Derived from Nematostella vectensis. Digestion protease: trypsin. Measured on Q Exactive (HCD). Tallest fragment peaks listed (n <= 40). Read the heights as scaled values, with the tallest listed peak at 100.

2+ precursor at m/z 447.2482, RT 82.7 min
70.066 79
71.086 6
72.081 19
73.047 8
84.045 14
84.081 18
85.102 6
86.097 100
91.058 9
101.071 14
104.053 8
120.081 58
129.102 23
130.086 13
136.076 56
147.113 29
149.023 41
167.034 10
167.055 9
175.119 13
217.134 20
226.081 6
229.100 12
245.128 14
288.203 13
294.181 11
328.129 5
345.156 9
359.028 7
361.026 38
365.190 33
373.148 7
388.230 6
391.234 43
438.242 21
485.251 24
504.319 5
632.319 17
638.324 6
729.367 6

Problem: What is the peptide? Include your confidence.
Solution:
1. QNFLPFK | 99%

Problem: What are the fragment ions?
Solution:
- 147.11: y1
- 294.18: y2
- 391.23: y3
- 504.32: y4
- 129.10: y1-H2O
- 130.09: y1-NH3
- 226.08: b2-NH3
- 373.15: b3-NH3
- 485.25: b4-H2O
- 729.37: b6-H2O
- 101.07: a1
- 438.24: precursor-H2O++
- 217.13: int PF-CO
- 245.13: int PF
- 70.07: immonium P
- 84.05: immonium Q-NH3
- 84.08: immonium K-NH3
- 86.10: immonium L/I
- 120.08: immonium F

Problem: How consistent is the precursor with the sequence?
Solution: Theory gives m/z 447.2476; the error is then +1.3 ppm.

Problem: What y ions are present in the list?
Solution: y1, y2, y3 and y4.

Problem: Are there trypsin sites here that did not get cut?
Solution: No.